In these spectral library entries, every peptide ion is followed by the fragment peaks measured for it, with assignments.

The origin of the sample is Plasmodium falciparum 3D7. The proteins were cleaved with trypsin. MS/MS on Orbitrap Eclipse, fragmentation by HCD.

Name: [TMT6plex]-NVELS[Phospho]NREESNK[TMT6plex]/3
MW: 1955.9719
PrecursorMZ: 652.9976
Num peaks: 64
110.071 7
173.150 6
175.119 9
175.156 6
176.160 10
181.582 13
188.160 7
230.170 90 intact tag
247.197 4
313.244 5
316.218 6 a1
344.213 25 b1
376.276 25 y1
408.753 16
412.229 5
415.286 9 a2
422.266 4
443.281 17 b2
450.271 15
490.318 10 y2
492.815 7
504.276 4
505.318 13
512.790 5 b7-H3PO4++
544.329 5 a3
553.293 6 y7++
566.348 17
572.323 25 b3
572.352 6
574.342 7
577.350 19 y3
582.857 5
586.839 12
595.352 12
603.854 4
604.358 7
614.333 4
614.666 9
620.339 100 prec-H3PO4+++
626.343 10
626.685 12
644.344 14 y9-H3PO4++
678.368 4
685.407 5 b4
706.392 10 y4
708.868 4 y10-H3PO4++
742.864 6
751.374 11
754.430 4 b5-H3PO4
758.400 6 y11-H3PO4++
768.479 6
770.454 4
806.910 4
815.422 10
835.433 11 y5
842.430 6
842.932 11
848.430 6
850.940 17
851.441 38
1542.744 6
1544.743 10
1548.764 5
1550.760 4
Confidence: confident